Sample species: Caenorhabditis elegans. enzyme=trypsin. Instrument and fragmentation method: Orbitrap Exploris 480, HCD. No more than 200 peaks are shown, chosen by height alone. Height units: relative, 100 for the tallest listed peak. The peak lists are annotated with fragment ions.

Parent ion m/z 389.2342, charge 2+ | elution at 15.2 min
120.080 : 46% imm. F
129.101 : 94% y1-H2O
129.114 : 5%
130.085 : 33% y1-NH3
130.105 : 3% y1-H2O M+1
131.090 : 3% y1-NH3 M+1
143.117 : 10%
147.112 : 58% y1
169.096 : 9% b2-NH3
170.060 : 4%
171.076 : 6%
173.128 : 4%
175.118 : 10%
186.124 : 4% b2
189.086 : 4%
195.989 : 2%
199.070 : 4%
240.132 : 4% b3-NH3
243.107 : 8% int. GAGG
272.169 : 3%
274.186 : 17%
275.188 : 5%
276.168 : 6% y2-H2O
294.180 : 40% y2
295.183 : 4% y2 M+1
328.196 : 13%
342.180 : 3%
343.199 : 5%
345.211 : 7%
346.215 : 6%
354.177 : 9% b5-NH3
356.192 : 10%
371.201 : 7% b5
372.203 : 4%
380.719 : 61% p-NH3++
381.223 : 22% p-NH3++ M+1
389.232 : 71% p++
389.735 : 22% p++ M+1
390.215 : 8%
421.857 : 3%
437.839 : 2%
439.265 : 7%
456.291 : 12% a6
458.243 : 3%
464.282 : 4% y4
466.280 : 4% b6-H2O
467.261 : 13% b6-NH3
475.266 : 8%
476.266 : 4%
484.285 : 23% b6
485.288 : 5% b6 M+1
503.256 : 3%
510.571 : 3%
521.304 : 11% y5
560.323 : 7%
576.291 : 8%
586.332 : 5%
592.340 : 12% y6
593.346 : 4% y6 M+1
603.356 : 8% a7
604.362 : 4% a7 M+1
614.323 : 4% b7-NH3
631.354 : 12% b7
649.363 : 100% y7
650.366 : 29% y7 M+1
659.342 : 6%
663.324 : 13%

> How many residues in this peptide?
Number of residues: 8.

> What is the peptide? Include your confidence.
KGAGGIFK (0.99)

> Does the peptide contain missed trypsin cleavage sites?
No cut occurred after K1, so the count is 1.